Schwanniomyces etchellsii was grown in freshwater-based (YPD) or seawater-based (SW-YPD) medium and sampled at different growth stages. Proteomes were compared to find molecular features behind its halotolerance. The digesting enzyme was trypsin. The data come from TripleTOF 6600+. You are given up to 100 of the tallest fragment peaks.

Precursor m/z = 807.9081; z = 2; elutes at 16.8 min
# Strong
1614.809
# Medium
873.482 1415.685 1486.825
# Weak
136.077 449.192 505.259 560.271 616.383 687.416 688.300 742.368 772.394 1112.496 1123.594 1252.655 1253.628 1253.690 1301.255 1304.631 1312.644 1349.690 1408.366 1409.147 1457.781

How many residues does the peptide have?
14 residues.

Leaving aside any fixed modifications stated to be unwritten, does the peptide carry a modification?
No, none to report.

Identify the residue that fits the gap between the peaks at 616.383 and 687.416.
The residue mass of alanine (A) is 71.037, which matches the gap of 71.033.

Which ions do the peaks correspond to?
616.383 → y(5)
687.416 → y(6)
873.482 → y(8)
1415.685 → y(12)
772.394 → y(13)++
1312.644 → b(12)
1614.809 → p
136.077 → imm. Y

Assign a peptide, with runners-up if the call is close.
AKYESYDAALSLQR (0.99)

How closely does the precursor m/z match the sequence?
The deviation from the calculated m/z of 807.9097 is -2.0 ppm.

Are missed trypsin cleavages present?
1 in total, after K2.